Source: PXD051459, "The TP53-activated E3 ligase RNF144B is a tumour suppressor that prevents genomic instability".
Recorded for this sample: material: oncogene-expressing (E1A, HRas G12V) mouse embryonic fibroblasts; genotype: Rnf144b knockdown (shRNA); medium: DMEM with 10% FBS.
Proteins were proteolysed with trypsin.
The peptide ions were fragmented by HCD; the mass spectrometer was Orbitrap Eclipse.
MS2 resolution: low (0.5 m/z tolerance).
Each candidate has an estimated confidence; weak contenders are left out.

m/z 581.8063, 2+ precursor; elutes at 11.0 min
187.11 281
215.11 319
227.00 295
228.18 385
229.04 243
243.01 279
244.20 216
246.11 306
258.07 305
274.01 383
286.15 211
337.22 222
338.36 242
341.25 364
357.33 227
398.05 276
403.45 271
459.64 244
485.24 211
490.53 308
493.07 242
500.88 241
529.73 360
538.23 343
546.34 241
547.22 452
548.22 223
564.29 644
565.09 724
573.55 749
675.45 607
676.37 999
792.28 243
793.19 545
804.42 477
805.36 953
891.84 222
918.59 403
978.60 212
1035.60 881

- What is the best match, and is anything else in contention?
  KGSTLEGSEVR
Confidence: 0.98
Also possible: none

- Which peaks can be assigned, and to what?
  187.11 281 n/a
215.11 319 n/a
227.00 295 n/a
228.18 385 n/a
229.04 243 n/a
243.01 279 n/a
244.20 216 n/a
246.11 306 n/a
258.07 305 n/a
274.01 383 y(2) or y(5)++
286.15 211 n/a
337.22 222 b(7)++
338.36 242 n/a
341.25 364 n/a
357.33 227 b(4)-NH3
398.05 276 n/a
403.45 271 y(3)
459.64 244 n/a
485.24 211 n/a
490.53 308 y(4)
493.07 242 n/a
500.88 241 n/a
529.73 360 n/a
538.23 343 n/a
546.34 241 n/a
547.22 452 y(5)
548.22 223 n/a
564.29 644 n/a
565.09 724 n/a
573.55 749 n/a
675.45 607 n/a
676.37 999 y(6)
792.28 243 n/a
793.19 545 n/a
804.42 477 n/a
805.36 953 n/a
891.84 222 n/a
918.59 403 n/a
978.60 212 n/a
1035.60 881 n/a

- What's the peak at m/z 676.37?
  m/z: 676.37 | Ion: y(6) | Description: the last 6 residues (EGSEVR), charge 1+

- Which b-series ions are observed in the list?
  b7.